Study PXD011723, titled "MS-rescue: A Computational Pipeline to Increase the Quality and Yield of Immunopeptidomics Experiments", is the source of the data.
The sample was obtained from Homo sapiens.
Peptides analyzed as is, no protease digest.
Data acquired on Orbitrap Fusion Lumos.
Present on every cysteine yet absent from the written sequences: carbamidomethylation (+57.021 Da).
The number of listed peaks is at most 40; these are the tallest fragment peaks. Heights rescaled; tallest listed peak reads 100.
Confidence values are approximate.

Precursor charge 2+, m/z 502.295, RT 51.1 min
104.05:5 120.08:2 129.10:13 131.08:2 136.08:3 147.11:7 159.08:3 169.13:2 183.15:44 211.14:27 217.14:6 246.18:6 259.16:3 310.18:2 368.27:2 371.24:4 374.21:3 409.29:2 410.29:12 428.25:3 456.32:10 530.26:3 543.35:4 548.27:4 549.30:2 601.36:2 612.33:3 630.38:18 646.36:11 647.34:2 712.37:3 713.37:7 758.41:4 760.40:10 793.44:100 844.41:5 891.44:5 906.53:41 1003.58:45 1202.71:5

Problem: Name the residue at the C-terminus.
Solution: Lysine, symbol K.

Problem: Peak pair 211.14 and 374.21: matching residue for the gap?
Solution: The residue matching the gap of 163.07 is tyrosine (Y), residue mass 163.06.

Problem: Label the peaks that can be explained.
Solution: 147.11 is y1; 246.18 is y2; 456.32 is y4; 543.35 is y5; 630.38 is y6; 793.44 is y7; 906.53 is y8; 211.14 is b2; 374.21 is b3; 548.27 is b5; 758.41 is b7; 129.10 is y1-H2O; 530.26 is b5-H2O; 183.15 is a2; 1003.58 is precursor; 136.08 is Imm-Y

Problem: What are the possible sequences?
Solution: PLYSSPIVK
Reliability: confident